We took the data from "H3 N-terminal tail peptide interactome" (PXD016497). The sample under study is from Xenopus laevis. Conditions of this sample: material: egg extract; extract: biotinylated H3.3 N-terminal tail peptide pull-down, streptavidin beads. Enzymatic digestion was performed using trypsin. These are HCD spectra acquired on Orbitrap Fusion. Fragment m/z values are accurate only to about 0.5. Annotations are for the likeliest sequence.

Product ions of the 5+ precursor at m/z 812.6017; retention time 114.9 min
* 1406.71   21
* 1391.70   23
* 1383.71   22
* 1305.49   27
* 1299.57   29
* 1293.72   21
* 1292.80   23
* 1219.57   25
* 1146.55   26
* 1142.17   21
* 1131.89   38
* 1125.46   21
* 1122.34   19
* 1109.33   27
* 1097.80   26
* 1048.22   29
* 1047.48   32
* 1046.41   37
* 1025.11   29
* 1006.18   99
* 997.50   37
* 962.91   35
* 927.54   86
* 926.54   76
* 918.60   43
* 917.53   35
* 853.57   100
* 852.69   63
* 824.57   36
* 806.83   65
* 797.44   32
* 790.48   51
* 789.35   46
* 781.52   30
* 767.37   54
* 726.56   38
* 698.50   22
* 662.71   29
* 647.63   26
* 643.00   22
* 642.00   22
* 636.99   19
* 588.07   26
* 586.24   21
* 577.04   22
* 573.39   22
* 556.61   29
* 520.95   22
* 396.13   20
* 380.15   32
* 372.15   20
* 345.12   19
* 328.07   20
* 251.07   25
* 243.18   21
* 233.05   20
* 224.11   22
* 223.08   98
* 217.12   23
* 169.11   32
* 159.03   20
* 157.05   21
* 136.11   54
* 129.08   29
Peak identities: 789.35 = y6; 917.53 = y7 +K; 1046.41 = y8 +E; 573.39 = y9(2+) +V; 1292.80 = y10 +F; 767.37 = y13(2+) +GAL; 853.57 = y15(2+) +GN[Deamidated]; 962.91 = y17(2+) +AF; 1006.18 = y18(2+) +S; 1146.55 = y30(3+); 251.07 = b2 +SY; 380.15 = b3 +E; 1025.11 = b17(2+); 157.05 = y1-H2O; 233.05 = b2-H2O; 223.08 = a2; 642.00 = y17(3+) or y5; 136.11 = Y immonium; 1293.72 = y10+i
Potential peptides:
1. SYEELEENYTRAYSEALSAFGN[Deamidated]GALFVEKFIEKPR, probability 0.35
Neutral mass: 4057.972 Da